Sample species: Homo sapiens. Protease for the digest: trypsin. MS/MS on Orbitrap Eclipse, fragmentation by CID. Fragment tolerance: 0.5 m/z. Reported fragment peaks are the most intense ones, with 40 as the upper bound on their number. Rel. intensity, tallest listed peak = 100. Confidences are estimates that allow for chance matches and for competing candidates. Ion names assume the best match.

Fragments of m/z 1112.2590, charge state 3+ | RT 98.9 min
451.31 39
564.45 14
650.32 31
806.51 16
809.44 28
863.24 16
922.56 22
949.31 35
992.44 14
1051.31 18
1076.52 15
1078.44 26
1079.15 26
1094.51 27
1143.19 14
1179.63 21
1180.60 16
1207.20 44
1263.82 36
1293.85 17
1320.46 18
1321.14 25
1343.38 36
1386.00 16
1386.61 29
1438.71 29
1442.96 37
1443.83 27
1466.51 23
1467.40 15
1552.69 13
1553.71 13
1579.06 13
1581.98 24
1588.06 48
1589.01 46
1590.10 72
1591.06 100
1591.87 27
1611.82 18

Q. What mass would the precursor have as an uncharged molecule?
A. 3333.755 Da = 3 × (m/z − 1.00728).

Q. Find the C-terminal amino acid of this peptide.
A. Lysine [K].

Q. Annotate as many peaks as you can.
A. 451.31: y1 | 564.45: y2 | 650.32: b3 | 809.44: y4 | 922.56: y5 | 992.44: y11^2 | 1076.52: b7-H2O | 1078.44: b13^2 | 1094.51: b7 | 1179.63: y7 | 1180.60: y7+i | 1207.20: b15^2 | 1263.82: b16^2 | 1293.85: y16^2 | 1321.14: b17^2 | 1343.38: y17^2 | 1386.61: b18^2 | 1442.96: b19^2 | 1466.51: y19^2 | 1611.82: y8

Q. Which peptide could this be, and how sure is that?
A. (tmtpro)-VMDVTEDEEEEIK(tmtpro)QEINMLK(tmtpro) - firm, 99%

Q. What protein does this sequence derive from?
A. Misshapen-like kinase 1 (MINK1, Q8N4C8), residues 55 to 74.